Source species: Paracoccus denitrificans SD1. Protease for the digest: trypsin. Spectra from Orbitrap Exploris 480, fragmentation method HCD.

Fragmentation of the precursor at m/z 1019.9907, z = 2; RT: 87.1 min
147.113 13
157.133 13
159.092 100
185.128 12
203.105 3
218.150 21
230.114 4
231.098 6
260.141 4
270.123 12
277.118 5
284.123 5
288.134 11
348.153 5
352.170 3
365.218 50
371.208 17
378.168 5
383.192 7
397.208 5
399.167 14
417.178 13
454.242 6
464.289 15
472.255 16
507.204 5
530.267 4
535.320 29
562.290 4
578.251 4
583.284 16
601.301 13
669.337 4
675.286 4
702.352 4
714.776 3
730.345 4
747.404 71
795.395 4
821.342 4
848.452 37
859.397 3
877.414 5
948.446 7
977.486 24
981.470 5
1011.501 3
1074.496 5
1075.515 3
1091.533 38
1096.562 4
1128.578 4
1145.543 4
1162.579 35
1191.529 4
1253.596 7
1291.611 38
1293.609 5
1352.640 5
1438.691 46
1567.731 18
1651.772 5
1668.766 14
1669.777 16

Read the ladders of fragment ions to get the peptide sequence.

The neutral mass of the precursor (m/z 1019.9907, 2+) is 2037.967 Da.

y series, C-terminal residue first, counted from water plus a proton (19.018):
y1 147.113: +128.095 = K
y2 218.150: +71.037 = A
y3 365.218: +147.068 = F
y4 464.289: +99.071 = V
y5 535.320: +71.031 = A
y7 747.404: +212.084 = possibly D + P (order not shown)
y8 848.452: +101.048 = T
y9 977.486: +129.034 = E
y10 1091.533: +114.047 = N
y11 1162.579: +71.046 = A
y12 1291.611: +129.032 = E
y13 1438.691: +147.080 = F
y14 1567.731: +129.040 = E
y15 1668.766: +101.035 = T
From the last y ion up to MH+: 370.21 = an unassigned stretch

b ladder, starting at 1.007 for a proton, read from the N-terminus:
b2 185.128: +184.121 = possibly A + L/I (order not shown)
b3 371.208: +186.080 = W
b4 472.255: +101.047 = T
b5 601.301: +129.046 = E
b7 877.414: +276.113 = possibly E + F (order not shown)
b8 948.446: +71.032 = A
b10 1191.529: +243.083 = possibly D + Q, or E + N, or G + W (order not shown)

Putting the steps together: [184.121]WTEFEANET[212.084]AVFAK. This is not a full sequence.

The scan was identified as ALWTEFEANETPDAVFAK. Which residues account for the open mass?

184.121 Da is AL, whose residues add up to 184.121.
212.084 Da is PD, whose residues add up to 212.080.
Calculated mass 2037.968 Da; observed 2037.967 Da.

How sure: firm, 99%
Peaks accounted for:
mz,ion
147.113,y1+
218.150,y2+
365.218,y3+
464.289,y4+
535.320,y5+
747.404,y7+
848.452,y8+
977.486,y9+
1091.533,y10+
1162.579,y11+
1291.611,y12+
1438.691,y13+
1567.731,y14+
1668.766,y15+
185.128,b2+
371.208,b3+
472.255,b4+
601.301,b5+
877.414,b7+
948.446,b8+
1191.529,b10+
1074.496,y10-NH3+
1145.543,y11-NH3+
1651.772,y15-NH3+
454.242,b4-H2O+
583.284,b5-H2O+
730.345,b6-H2O+
859.397,b7-H2O+
157.133,a2+
231.098,internal-TE
260.141,internal-WT-CO
270.123,internal-WT-H2O
277.118,internal-EF
284.123,internal-PDA
288.134,internal-WT
348.153,internal-FEA
378.168,internal-TEF
383.192,internal-PDAV
399.167,internal-WTE-H2O
417.178,internal-WTE
507.204,internal-TEFE
159.092,immonium W
1669.777,y15+ 13C